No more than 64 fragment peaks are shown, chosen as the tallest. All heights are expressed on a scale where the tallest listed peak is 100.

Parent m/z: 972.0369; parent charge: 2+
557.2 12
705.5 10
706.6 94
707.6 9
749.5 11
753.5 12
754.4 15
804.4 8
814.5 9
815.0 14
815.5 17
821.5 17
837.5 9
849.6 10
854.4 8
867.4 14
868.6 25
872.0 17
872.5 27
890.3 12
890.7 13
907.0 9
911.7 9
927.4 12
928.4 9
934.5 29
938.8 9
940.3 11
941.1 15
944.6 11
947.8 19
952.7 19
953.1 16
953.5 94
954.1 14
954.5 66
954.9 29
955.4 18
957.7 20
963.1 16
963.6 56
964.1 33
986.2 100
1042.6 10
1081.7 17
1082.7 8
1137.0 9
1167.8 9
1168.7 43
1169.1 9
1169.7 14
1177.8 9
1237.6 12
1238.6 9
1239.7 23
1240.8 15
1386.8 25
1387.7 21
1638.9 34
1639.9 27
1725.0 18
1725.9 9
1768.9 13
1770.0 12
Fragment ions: 557.2 (b5) | 706.6 (y3) | 707.6 (y3 13C) | 815.0 (y11++) | 821.5 (y4) | 872.0 (y12++) | 934.5 (y5) | 963.1 (p-H2O++) | 1081.7 (y6) | 1082.7 (y6 13C) | 1168.7 (y7) | 1237.6 (b11) | 1238.6 (b11 13C) | 1239.7 (y8) | 1240.8 (y8 13C) | 1386.8 (y9) | 1387.7 (y9 13C) | 1725.0 (y12-H2O) | 1725.9 (y12-H2O 13C) | 1768.9 (b13) | 1770.0 (b13 13C)
Proposed peptides:
1. SLNNQFASFIDK[+304.2054]VR	99%
Mods: an iTRAQ 8-plex tag on K12 | Calculated monoisotopic mass: 1942.0579 Da | Mass error: +0.7 ppm | Protein: Keratin, type II cytoskeletal 1 (KRT1, P04264) | Position in protein: 186-199 | Taxon: Homo sapiens | Order taken from the database: S1-L2, N4-Q5, K12-V13

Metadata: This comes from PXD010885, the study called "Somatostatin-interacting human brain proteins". Taxon: Homo sapiens. Recorded for this sample: material: brain frontal lobe extract; clinical group: non-dementia postmortem; extract: streptavidin affinity capture eluate with biotinylated somatostatin peptide baits; mixed baits: SST28, SST14, SST14Δ7–10 control. Digested with trypsin. Acquired on Orbitrap Fusion ETD with CID. The fragment scans are low resolution (about ±0.5 m/z).